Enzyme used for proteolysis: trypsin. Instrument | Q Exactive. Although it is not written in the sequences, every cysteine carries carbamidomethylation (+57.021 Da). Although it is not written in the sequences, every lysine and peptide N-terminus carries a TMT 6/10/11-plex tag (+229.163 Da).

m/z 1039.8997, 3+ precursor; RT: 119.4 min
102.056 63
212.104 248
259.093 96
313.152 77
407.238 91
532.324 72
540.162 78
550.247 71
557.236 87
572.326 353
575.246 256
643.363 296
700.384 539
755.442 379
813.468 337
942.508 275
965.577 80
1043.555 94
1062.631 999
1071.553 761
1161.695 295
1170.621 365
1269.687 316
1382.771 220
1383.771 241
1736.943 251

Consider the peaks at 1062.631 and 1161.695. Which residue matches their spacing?
The observed gap, 99.064, agrees with the residue mass of valine (V), 99.068.

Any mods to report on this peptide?
None to report.

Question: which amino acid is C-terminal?
The residue is arginine (R).

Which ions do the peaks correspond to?
102.056 = Imm-E, 212.104 = int(PN), 259.093 = int(EE), 313.152 = int(PNT), 572.326 = b(4), 575.246 = int(PNTFD), 643.363 = b(5), 700.384 = b(6), 755.442 = y(6), 813.468 = b(7), 942.508 = b(8), 965.577 = y(8), 1043.555 = a(9), 1062.631 = y(9), 1071.553 = b(9), 1161.695 = y(10), 1170.621 = b(10), 1269.687 = b(11), 1382.771 = b(12), 1383.771 = b(12) M+1

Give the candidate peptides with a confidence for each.
EGGVAGLEEVVLPNTFDVPPIPQELLR
Estimated confidence: firm, 99%

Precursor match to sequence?
With a calculated m/z of 1039.9060, the error comes to -6.0 ppm.

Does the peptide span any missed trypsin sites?
There are none.

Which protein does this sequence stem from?
DNA replication licensing factor MCM2 (mcm2, A0A0R4IF65), residues 680 to 706.